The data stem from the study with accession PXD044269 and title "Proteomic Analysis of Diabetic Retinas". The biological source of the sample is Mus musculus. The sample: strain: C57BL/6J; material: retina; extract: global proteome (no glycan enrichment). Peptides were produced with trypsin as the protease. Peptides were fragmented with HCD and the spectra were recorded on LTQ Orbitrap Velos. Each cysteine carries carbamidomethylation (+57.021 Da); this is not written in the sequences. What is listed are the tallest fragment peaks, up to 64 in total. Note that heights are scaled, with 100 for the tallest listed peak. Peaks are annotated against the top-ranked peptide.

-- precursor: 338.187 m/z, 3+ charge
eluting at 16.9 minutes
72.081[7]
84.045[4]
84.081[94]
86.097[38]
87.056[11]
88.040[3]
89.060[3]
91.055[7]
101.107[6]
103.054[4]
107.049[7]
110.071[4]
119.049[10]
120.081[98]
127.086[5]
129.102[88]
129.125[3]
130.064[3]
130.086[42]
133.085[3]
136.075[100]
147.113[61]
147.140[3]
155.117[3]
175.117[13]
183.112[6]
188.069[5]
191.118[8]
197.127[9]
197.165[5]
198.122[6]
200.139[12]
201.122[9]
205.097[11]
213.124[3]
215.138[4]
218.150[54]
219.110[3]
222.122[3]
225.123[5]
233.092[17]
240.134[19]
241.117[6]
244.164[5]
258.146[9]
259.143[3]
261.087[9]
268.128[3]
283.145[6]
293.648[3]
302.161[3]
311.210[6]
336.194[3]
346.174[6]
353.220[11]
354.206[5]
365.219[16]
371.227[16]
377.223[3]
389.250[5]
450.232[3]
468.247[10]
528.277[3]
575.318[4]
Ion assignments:
147.113,y1 +K
218.150,y2 +A
365.219,y3 +F
183.112,y3++
528.277,y4 +Y
258.146,b2 +KE
371.227,b3 +L
129.102,y1-H2O
130.086,y1-NH3
200.139,y2-H2O
201.122,y2-NH3
240.134,b2-H2O
241.117,b2-NH3
353.220,b3-H2O
354.206,b3-NH3
468.247,b4-NH3
101.107,a1
191.118,internal-FA-CO
219.110,internal-FA
84.045,imm. E-H2O
84.081,imm. K-NH3
86.097,imm. L/I
87.056,imm. N
120.081,imm. F
136.075,imm. Y
Call: KELNYFAK
Probability: 99%
Modified residues: none; Calculated mass: 1011.5389 Da; Bonds covered: 6 of 7; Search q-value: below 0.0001; Organism: Mus musculus; Measured neutral mass: 1011.539 Da; Order taken from the database: K1-E2